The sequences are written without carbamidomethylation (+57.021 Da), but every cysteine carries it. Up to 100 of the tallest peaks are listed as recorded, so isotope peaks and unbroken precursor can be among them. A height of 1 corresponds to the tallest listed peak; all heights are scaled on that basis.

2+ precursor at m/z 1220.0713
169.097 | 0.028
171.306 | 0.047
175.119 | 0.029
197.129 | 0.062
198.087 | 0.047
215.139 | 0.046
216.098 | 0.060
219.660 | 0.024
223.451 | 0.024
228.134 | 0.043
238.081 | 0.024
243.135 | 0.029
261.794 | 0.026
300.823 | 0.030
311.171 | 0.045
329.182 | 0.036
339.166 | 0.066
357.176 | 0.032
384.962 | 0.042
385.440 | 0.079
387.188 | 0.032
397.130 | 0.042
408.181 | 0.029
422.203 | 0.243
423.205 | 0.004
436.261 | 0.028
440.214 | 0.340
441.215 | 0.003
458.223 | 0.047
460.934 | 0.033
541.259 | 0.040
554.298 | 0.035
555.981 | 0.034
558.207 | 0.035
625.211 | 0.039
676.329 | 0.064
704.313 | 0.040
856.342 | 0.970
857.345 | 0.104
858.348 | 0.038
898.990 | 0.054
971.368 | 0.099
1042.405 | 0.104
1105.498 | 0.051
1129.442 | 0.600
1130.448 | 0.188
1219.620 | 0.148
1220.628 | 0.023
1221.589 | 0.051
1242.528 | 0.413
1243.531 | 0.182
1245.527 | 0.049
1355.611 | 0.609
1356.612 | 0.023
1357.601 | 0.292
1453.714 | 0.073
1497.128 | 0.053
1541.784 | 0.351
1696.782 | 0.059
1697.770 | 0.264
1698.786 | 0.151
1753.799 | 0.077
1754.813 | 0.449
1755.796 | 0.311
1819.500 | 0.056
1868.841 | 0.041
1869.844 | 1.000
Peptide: ELNTIDGPMIIISADGMCEFGR, 0.99
Modified residues: only the fixed ones | Chemical formula: C103H167N27O35S3 | Precursor error: +0.0 ppm | Explained intensity: 54% | Backbone bonds with an ion: 13 of 21 | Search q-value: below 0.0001 | Neutral mass: 2438.128 Da
Fragment ions: 175.119 is y1 | 856.342 is y7 | 971.368 is y8 | 1042.405 is y9 | 1129.442 is y10 | 1242.528 is y11 | 1355.611 is y12 | 1696.782 is y15 | 1753.799 is y16 | 1868.841 is y17 | 243.135 is b2 | 357.176 is b3 | 458.223 is b4 | 339.166 is b3-H2O | 440.214 is b4-H2O | 1754.813 is b17-NH3 | 215.139 is a2 | 329.182 is a3 | 198.087 is internal NT-H2O | 216.098 is internal NT | 228.134 is internal LN | 387.188 is internal TIDG | 441.215 is b4-H2O isotope | 857.345 is y7 isotope | 858.348 is y7 2nd isotope | 1130.448 is y10 isotope | 1243.531 is y11 isotope | 1356.612 is y12 isotope

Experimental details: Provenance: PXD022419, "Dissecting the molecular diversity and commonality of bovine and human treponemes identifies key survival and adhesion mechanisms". Enzyme: trypsin. MS/MS acquired on Q Exactive.